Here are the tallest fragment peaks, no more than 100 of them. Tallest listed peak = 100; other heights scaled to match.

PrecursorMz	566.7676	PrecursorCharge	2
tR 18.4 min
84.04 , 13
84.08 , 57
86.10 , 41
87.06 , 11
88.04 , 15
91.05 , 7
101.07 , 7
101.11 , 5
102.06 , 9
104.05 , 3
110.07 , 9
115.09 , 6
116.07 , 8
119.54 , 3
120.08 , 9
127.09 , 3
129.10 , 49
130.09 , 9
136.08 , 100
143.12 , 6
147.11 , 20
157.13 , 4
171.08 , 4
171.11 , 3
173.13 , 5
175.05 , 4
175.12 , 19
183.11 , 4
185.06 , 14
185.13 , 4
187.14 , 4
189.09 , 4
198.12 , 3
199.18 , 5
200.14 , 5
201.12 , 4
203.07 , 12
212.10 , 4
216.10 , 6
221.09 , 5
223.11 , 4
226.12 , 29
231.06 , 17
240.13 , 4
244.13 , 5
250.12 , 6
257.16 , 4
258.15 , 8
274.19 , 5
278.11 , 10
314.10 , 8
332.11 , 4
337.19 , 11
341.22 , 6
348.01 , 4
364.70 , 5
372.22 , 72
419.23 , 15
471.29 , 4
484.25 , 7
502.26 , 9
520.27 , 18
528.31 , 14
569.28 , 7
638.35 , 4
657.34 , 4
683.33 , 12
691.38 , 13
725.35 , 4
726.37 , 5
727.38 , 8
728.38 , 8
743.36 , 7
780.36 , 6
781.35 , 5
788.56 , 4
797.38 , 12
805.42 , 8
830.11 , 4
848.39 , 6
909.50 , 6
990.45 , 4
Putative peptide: YGGEPEPEVR, very likely
Theoretical neutral mass: 1131.5197 Da
Share of listed intensity explained: 19%
Cleavages seen: 4 of 9
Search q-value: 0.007
Species: Diaphorina citri
Peak identities: {"84.04": "imm E-H2O", "102.06": "imm E", "136.08": "imm Y", "175.12": "y1", "221.09": "b2", "250.12": "a3", "257.16": "y2-NH3", "274.19": "y2", "278.11": "b3"}

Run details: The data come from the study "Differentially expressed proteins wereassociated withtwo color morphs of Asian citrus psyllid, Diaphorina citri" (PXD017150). The analysed material came from Diaphorina citri. Proteins were digested with trypsin. MS/MS acquired on Q Exactive.